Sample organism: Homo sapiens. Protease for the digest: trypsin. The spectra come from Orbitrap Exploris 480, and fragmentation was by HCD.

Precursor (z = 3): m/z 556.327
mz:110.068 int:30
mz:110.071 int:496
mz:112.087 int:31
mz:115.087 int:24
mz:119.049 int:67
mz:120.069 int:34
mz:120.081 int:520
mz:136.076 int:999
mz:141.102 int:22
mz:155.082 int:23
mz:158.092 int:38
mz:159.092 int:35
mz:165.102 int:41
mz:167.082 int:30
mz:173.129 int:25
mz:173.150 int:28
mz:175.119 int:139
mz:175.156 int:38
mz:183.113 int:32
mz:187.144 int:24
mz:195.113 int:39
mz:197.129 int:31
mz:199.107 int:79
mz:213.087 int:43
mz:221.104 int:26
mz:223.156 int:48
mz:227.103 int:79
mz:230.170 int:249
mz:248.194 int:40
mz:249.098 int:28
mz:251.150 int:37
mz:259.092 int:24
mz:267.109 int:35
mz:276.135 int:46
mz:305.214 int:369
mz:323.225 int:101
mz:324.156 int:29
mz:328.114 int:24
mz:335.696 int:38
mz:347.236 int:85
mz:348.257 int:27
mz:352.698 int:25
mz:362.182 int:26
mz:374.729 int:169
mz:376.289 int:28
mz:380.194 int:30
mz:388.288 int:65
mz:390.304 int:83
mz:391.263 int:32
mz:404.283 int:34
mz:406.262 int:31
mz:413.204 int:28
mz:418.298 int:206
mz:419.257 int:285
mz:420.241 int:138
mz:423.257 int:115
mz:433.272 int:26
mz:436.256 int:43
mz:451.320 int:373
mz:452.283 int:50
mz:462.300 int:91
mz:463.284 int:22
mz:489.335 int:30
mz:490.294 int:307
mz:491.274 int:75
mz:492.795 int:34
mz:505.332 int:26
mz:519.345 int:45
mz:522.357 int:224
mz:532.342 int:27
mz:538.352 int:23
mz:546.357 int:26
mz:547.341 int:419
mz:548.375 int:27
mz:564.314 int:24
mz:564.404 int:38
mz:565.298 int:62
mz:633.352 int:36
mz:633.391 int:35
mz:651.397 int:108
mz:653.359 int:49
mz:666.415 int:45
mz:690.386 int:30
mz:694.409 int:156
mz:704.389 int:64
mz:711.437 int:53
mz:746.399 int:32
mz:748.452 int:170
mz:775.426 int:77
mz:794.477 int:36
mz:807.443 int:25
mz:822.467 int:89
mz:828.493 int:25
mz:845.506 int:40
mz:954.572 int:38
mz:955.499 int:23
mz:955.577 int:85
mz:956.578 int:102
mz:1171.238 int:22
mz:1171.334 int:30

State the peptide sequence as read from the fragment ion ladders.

Taking the precursor at m/z 556.327 with its charge of 3+, we get a neutral mass of 1665.959 Da.

y series, read from the C-terminus, beginning at water plus a proton (19.018):
y1 451.320: +432.302 = K(+304.21)
y2 522.357: +71.037 = A
y3 651.397: +129.040 = E
y4 748.452: +97.055 = P
y5 845.506: +97.054 = P
Last y ion to MH+: 821.46 = a stretch that the mass alone does not identify

b ladder from the N-terminus, baseline proton = 1.007:
b1 418.298: +417.291 = L/I with the terminal +304.21
b2 547.341: +129.043 = E
b3 694.409: +147.068 = F
b4 822.467: +128.058 = Q

The matching peptide is [+304.2071]-IEFQPPEAK[+304.2071]; 1665.959 Da is its calculated mass. The mass differences alone cannot distinguish L from I.

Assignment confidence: confident, 99%
Peak labels:
* 120.081 = F immonium
* 305.214 = intact tag
* 324.156 = internal PPE
* 374.729 = y(4)^2
* 390.304 = a(1)
* 418.298 = b(1)
* 423.257 = y(5)^2
* 451.320 = y(1)
* 505.332 = y(2)-NH3
* 519.345 = a(2)
* 522.357 = y(2)
* 547.341 = b(2)
* 633.391 = y(3)-H2O
* 651.397 = y(3)
* 666.415 = a(3)
* 694.409 = b(3)
* 748.452 = y(4)
* 794.477 = a(4)
* 822.467 = b(4)
* 845.506 = y(5)